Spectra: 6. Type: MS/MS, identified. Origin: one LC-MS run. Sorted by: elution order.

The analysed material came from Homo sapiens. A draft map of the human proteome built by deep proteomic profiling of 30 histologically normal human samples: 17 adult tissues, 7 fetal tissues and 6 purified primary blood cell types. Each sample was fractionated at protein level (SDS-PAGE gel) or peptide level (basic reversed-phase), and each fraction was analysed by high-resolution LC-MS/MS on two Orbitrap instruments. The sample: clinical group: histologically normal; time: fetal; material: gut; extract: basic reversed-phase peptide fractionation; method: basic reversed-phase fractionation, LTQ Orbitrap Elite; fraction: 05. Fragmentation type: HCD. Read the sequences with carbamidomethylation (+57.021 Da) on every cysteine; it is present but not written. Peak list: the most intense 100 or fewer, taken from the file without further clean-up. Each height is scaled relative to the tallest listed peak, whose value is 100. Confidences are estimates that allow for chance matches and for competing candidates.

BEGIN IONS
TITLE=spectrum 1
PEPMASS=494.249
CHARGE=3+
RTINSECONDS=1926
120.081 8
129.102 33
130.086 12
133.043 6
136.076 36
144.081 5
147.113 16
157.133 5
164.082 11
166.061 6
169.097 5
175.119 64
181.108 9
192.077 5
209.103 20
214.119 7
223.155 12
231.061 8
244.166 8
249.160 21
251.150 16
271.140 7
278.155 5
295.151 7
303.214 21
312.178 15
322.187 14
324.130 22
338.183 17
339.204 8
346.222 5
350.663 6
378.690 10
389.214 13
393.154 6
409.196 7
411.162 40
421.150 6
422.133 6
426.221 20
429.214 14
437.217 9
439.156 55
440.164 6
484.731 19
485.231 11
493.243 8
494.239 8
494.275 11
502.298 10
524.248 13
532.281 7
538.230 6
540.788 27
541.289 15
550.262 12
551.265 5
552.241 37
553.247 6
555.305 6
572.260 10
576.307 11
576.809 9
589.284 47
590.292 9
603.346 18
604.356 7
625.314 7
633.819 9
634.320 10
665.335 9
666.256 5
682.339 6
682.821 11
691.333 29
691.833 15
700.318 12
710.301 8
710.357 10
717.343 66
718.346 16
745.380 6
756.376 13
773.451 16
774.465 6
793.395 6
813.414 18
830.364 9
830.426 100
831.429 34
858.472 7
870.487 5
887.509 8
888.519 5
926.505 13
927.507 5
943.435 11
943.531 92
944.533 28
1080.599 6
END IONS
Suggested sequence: VN(deam)DAHLLQYNHR
ID confidence: very high, 99%
Other candidates: none close
Annotation:
y1: 175.119
y2: 312.178
y3: 426.221
y4: 589.284
y5: 717.343
y6: 830.426
y8^2+: 540.788
y9^2+: 576.307
y10^2+: 633.819
y11^2+: 691.333
b5: 538.230
y3-17: 409.196
y4-17: 572.260
y5-17: 700.318
y5-17^2+: 350.663
y11-17^2+: 682.821
internal AHL: 322.187
internal DAH: 324.130
internal DAHL: 437.217
internal N(deam)DAH: 439.156
immonium Y: 136.076
internal N(deam)DAH M+1: 440.164
y8^2+ M+1: 541.289
y9^2+ M+1: 576.809
y4 M+1: 590.292
y10^2+ M+1: 634.320
y11^2+ M+1: 691.833
y5 M+1: 718.346
y6 M+1: 831.429

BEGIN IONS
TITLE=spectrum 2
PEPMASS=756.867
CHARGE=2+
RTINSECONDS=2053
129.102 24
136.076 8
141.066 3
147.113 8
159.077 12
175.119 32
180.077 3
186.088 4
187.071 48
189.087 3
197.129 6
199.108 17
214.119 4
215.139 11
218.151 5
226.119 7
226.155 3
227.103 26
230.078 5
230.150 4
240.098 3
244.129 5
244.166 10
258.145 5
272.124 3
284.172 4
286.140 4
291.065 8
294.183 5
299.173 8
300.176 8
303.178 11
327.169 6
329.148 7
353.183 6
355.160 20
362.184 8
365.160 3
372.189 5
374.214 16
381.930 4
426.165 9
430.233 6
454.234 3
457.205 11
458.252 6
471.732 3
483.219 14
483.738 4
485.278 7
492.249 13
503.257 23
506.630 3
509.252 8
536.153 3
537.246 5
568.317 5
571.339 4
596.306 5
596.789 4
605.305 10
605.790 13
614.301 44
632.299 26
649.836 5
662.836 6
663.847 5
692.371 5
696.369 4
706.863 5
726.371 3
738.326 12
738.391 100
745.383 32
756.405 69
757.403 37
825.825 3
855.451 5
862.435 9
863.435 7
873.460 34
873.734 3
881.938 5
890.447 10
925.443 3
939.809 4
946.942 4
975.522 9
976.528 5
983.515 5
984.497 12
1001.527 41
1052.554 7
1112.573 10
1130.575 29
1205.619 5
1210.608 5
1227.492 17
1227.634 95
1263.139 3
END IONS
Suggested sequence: GEVPEQQLEEAQR
ID confidence: very high, 99%
Other candidates: none close
Annotation:
y1: 175.119
y2: 303.178
y3: 374.214
y4: 503.257
y5: 632.299
y6: 745.383
y10^2+: 614.301
b2: 187.071
b3: 286.140
y8-18^2+: 492.249
y10-17^2+: 605.790
a2: 159.077
a3: 258.145
internal EAQ: 329.148
internal PEQ: 355.160
internal PEQQ: 483.219
internal PEQQL: 596.306

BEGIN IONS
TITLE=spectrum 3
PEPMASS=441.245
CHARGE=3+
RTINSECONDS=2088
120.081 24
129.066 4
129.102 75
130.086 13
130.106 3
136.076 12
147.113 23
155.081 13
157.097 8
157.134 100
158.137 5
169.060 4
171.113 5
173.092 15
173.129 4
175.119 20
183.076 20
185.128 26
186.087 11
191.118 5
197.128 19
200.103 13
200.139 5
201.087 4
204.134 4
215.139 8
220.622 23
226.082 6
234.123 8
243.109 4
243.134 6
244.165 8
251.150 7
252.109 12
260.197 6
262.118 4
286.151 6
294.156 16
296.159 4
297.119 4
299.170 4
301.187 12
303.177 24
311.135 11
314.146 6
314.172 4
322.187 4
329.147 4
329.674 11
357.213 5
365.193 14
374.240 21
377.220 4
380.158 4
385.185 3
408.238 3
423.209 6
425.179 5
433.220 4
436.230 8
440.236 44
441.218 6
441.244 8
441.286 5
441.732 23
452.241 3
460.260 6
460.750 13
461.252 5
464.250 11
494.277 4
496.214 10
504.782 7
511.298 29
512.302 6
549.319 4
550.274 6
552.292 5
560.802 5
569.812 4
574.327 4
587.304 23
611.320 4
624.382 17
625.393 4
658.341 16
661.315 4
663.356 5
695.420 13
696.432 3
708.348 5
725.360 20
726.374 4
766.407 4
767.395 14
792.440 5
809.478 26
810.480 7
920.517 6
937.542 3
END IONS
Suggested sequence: ALEAQNALHNIK
ID confidence: very high, 99%
Other candidates: none close
Annotation:
y1: 147.113
y2: 260.197
y3: 374.240
y4: 511.298
y5: 624.382
y6: 695.420
y9^2+: 504.782
b2: 185.128
b3: 314.172
y1-18: 129.102
y1-17: 130.086
y3-17: 357.213
y4-17: 494.277
y7-17: 792.440
y8-17^2+: 460.750
b3-18: 296.159
a2: 157.134
precursor^3+: 441.244
internal NAL: 299.170
internal EAQ-18: 311.135
internal AQN: 314.146
internal ALH: 322.187
internal EAQ: 329.147
internal LHN: 365.193
internal AQNA: 385.185
internal NALH: 436.230
y1-18 M+1: 130.106
a2 M+1: 158.137
y8-17^2+ M+1: 461.252
y4 M+1: 512.302

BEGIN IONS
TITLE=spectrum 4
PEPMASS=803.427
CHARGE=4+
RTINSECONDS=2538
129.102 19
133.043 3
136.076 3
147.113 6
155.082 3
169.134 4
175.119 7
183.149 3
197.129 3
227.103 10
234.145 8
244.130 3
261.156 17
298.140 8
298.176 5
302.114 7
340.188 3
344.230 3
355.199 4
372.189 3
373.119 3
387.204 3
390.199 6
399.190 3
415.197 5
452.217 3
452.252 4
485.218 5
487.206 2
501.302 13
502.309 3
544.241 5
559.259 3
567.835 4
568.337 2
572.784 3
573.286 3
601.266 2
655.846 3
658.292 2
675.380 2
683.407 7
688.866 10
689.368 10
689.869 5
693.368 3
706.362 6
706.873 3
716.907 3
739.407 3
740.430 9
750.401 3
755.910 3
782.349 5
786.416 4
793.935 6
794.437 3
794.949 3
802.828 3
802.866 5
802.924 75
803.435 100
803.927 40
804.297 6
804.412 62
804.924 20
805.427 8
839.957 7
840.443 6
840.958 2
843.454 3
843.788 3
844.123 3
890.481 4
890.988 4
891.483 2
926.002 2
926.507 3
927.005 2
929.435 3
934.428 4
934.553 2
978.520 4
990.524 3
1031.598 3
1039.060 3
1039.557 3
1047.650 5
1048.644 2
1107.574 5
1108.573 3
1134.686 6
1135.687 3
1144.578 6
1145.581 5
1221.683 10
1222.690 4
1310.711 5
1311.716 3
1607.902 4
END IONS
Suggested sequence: KSKPELPPGLSPEATAPVTPSRPEGGEPGLSK
ID confidence: high, 90%
Other candidates: none close
Annotation:
y1: 147.113
y2: 234.145
y5: 501.302
y13^2+: 655.846
y14^2+: 706.362
y15^2+: 755.910
y17^2+: 839.957
y18^2+: 890.481
y19^2+: 926.002
y20^2+: 990.524
y21^2+: 1039.060
y26^3+: 843.454
b3: 344.230
b6: 683.407
b9: 934.553
b10: 1047.650
b11^2+: 567.835
y1-18: 129.102
b16-17^2+: 793.935
precursor^4+: 803.435
internal ATA: 244.130
internal PEA: 298.140
internal PEL: 340.188
internal KPE: 355.199
internal PEAT: 399.190
internal PPGLS: 452.252
y5 M+1: 502.309
b11^2+ M+1: 568.337
b16-17^2+ M+1: 794.437
y26^3+ M+1: 843.788
y26^3+ M+2: 844.123
y18^2+ M+1: 890.988
y18^2+ M+2: 891.483
y19^2+ M+1: 926.507
y19^2+ M+2: 927.005
y21^2+ M+1: 1039.557

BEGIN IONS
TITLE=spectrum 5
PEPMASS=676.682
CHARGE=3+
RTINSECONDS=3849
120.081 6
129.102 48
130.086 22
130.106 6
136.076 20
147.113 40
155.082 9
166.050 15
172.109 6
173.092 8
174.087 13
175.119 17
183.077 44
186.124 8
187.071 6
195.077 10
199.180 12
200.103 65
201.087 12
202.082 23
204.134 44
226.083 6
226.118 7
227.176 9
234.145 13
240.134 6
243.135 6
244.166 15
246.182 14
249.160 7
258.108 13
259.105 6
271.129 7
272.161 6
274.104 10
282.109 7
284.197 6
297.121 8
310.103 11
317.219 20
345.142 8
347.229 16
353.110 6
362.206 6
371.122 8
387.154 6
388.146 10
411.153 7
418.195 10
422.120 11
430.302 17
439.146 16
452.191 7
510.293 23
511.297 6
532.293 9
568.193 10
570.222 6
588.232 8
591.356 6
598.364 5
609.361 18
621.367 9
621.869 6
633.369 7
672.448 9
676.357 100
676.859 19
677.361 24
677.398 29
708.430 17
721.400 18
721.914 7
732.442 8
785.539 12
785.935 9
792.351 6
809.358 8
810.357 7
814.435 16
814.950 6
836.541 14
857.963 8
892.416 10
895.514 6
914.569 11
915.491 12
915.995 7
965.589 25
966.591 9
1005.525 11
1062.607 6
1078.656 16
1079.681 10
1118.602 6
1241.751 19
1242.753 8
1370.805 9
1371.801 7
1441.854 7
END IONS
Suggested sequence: AQNSGEAEYIEKVVYTVK
ID confidence: very high, 99%
Other candidates: none close
Annotation:
y1: 147.113
y2: 246.182
y3: 347.229
y4: 510.293
y5: 609.361
y6: 708.430
y9: 1078.656
y10^2+: 621.367
y12^2+: 721.400
y14^2+: 814.435
b2: 200.103
y1-18: 129.102
y1-17: 130.086
y5-18: 591.356
b2-17: 183.077
b3-17: 297.121
b6-17: 570.222
a2: 172.109
internal GEA: 258.108
internal NSG: 259.105
internal SGE: 274.104
internal SGEA: 345.142
internal VVY: 362.206
internal GEAE: 387.154
internal NSGE: 388.146
immonium Y: 136.076
y1-18 M+1: 130.106
y4 M+1: 511.297
y10^2+ M+1: 621.869

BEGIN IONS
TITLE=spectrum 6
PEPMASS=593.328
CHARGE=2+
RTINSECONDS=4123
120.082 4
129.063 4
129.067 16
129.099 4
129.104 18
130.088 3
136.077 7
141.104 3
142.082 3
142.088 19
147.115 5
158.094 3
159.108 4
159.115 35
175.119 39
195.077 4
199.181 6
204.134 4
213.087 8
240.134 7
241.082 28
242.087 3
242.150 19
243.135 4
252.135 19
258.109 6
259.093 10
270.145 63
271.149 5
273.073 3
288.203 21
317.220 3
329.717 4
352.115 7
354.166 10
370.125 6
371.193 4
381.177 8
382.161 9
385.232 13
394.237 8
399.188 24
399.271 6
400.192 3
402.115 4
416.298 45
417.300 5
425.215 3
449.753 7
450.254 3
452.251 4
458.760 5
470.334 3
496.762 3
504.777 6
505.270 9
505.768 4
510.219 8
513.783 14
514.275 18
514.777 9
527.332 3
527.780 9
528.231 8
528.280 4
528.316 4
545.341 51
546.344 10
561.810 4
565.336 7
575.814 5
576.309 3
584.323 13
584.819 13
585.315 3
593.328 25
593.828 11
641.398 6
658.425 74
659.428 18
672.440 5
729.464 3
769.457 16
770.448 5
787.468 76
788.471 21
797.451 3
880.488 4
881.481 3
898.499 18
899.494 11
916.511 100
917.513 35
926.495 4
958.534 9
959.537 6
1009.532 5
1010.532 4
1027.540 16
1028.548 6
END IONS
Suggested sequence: (ac)-VQEELEKLR
ID confidence: very high, 99%
Other candidates: none close
Annotation:
y1: 175.119
y2: 288.203
y3: 416.298
y4: 545.341
y5: 658.425
y5^2+: 329.717
y6: 787.468
y6^2+: 394.237
y7: 916.511
y7^2+: 458.760
b1: 142.088
b2: 270.145
b3: 399.188
b4: 528.231
y1-17: 158.094
y3-17: 399.271
y4-18: 527.332
y4-17: 528.316
y5-17: 641.398
y6-18: 769.457
y6-17: 770.448
y6-18^2+: 385.232
y7-18: 898.499
y7-18^2+: 449.753
y8-17: 1027.540
y8-18^2+: 513.783
y8-17^2+: 514.275
b2-18: 252.135
b3-18: 381.177
b3-17: 382.161
b4-18: 510.219
a2: 242.150
a3: 371.193
precursor-18^2+: 584.323
precursor-17^2+: 584.819
precursor^2+: 593.328
internal EE-18: 241.082
internal EL: 243.135
internal QE: 258.109
internal EE: 259.093
internal EE-18 M+1: 242.087
b2 M+1: 271.149
b3 M+1: 400.192
y3 M+1: 417.300
y7-18^2+ M+1: 450.254
y8-17^2+ M+1: 514.777
y4 M+1: 546.344
precursor-17^2+ M+1: 585.315
precursor^2+ M+1: 593.828
y5 M+1: 659.428
y6 M+1: 788.471
y7 M+1: 917.513
y8-17 M+1: 1028.548